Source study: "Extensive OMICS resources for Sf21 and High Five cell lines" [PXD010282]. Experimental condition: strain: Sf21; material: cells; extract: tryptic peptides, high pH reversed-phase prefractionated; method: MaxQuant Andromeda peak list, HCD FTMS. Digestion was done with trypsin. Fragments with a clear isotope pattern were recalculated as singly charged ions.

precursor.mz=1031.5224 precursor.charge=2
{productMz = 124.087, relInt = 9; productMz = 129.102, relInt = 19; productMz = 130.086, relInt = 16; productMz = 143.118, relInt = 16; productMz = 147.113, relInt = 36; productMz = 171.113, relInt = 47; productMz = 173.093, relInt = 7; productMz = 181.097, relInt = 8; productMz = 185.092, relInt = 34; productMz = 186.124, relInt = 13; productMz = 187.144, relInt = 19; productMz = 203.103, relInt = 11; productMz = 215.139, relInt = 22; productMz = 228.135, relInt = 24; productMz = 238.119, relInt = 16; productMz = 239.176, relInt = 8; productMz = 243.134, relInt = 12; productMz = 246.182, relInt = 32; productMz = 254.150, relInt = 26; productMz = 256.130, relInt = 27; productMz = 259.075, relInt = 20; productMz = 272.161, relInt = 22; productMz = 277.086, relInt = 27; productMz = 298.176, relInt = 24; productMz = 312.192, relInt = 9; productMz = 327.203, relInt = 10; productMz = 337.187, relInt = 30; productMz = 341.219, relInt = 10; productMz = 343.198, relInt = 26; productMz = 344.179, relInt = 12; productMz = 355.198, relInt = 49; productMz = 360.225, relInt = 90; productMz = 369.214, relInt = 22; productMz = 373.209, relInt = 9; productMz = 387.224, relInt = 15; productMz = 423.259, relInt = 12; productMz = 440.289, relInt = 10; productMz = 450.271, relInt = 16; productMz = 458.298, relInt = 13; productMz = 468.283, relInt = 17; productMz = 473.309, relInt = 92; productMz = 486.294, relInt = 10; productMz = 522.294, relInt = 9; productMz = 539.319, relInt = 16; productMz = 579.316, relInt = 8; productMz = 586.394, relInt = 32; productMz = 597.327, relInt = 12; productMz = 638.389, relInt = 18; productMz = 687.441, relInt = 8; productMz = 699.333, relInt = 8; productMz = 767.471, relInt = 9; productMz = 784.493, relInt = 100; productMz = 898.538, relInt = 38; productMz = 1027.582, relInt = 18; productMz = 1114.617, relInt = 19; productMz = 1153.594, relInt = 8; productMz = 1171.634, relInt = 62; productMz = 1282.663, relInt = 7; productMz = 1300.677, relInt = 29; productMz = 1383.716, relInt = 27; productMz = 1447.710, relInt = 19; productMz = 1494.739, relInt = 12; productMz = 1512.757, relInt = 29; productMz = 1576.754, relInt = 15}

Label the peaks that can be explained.
129.102 → y1-H2O
130.086 → y1-NH3
143.118 → a2
147.113 → y1
171.113 → b2
173.093 → int AT
185.092 → int TT-H2O
187.144 → int TL-CO
203.103 → int TT
215.139 → int TL
228.135 → int LN
243.134 → int LE
246.182 → y2
254.150 → b3-H2O
259.075 → int EM[Oxidation]-H2O
272.161 → b3
277.086 → int EM[Oxidation]
312.192 → int PTL
327.203 → int LNV
341.219 → int LLN
343.198 → y3-NH3
344.179 → int TLE
355.198 → b4-H2O
360.225 → y3
373.209 → b4
387.224 → int ATTL
440.289 → int LLNV
458.298 → a5
468.283 → b5-H2O
473.309 → y4
486.294 → b5
539.319 → int PTLLN
586.394 → y5
597.327 → b6-H2O
638.389 → int PTLLNV
687.441 → y6
767.471 → y7-NH3
784.493 → y7
898.538 → y8
1027.582 → y9
1114.617 → y10
1171.634 → y11
1282.663 → y12-H2O
1300.677 → y12
1383.716 → y13-CH4SO
1447.710 → y13
1512.757 → y14-CH4SO
1576.754 → y14

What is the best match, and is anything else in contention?
VATTLEM[Oxidation]EGSENPTLLNVK
Confidence: very high, 99%